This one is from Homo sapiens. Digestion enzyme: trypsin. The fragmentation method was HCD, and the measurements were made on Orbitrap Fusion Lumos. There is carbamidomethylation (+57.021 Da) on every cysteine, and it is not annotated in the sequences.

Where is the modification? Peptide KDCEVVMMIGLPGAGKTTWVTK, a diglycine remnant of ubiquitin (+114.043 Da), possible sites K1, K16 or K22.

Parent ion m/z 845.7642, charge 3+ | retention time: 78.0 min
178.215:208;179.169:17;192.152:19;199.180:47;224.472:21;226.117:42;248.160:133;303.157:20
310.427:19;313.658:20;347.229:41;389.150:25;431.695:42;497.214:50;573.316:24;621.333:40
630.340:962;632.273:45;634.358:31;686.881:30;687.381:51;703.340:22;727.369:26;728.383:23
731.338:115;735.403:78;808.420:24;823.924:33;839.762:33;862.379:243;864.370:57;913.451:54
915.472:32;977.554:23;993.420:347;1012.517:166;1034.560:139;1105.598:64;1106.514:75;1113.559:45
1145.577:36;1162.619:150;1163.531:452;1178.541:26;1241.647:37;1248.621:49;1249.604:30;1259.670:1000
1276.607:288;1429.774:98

A fit to y2 at 248.160, y3 at 347.229 and y6 at 735.403 is obtained with K16 and not with K22. The modification must be on K16, not on K1, to fit y11²⁺ at 630.340, b10 at 1163.531 and y11 at 1259.670. Localized to K16: KDCEVVMMIGLPGAGK(+114.04)TTWVTK.

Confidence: firm, 99%
Ion assignments: 226.117 b2-H2O; 248.160 y2; 347.229 y3; 389.150 CEV internal; 431.695 b7²⁺; 497.214 b8²⁺; 621.333 y11-H2O²⁺; 630.340 y11²⁺; 632.273 b5; 634.358 y5; 686.881 y12²⁺; 703.340 a6; 731.338 b6; 735.403 y6; 839.762 precursor-H2O³⁺; 862.379 b7; 993.420 b8; 1034.560 y8; 1105.598 y9; 1106.514 b9; 1162.619 y10; 1163.531 b10; 1248.621 a11; 1259.670 y11; 1276.607 b11; 1429.774 y13